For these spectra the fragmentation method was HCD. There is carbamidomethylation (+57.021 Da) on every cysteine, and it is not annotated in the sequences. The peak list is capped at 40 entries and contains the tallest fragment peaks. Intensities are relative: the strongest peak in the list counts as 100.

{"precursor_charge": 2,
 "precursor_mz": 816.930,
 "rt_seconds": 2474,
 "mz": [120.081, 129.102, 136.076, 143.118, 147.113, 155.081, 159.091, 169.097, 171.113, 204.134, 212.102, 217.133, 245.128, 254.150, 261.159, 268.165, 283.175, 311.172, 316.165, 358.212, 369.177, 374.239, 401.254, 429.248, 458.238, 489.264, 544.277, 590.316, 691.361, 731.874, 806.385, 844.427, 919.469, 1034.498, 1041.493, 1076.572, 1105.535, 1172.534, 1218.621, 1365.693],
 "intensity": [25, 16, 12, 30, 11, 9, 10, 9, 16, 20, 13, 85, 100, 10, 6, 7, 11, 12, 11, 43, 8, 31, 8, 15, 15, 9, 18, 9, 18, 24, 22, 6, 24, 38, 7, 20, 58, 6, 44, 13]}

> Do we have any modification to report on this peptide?
No.

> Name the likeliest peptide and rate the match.
#1 VAPFLADLDTTDGLGK (prob. 0.99)

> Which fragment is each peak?
245.128 [int PF], 217.133 [int PF-CO], 1105.535 [y11], 1218.621 [y12], 358.212 [int PFL], 1034.498 [y10], 374.239 [y4], 143.118 [a2], 120.081 [immonium F], 919.469 [y9], 731.874 [y14^2], 806.385 [y8], 204.134 [y2], 544.277 [int PFLAD], 691.361 [y7], 129.102 [y1-H2O], 171.113 [b2], 429.248 [int APFL], 1365.693 [y13], 316.165 [int APF], 147.113 [y1], 169.097 [int AP], 590.316 [y6], 489.264 [y5], 268.165 [b3], 261.159 [int FL]